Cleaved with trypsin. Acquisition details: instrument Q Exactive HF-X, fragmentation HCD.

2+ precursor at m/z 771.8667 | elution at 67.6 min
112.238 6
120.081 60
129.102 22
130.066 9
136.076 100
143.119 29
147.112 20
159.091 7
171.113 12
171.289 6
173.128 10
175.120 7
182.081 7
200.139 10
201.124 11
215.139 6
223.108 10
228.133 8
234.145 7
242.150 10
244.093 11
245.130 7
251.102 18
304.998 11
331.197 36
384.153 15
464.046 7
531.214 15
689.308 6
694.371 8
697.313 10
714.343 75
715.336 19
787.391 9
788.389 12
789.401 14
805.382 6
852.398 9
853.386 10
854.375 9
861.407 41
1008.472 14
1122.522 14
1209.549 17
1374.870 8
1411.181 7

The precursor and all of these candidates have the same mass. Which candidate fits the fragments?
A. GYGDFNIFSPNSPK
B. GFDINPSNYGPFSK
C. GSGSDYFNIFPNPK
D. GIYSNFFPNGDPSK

Candidate D. Tally of matched b and y ions: 2 for A, 2 for B, 1 for C and 9 for D.

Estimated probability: 0.99
Fragment matches:
136.076 imm(Y)
714.343 y7
120.081 imm(F)
861.407 y8
331.197 y3
143.119 a2
129.102 y1-18
147.112 y1
251.102 int(YS)
1209.549 y11
384.153 int(PNGD)
1008.472 y9
1122.522 y10
171.113 b2
697.313 y7-17
223.108 int(YS-28)
234.145 y2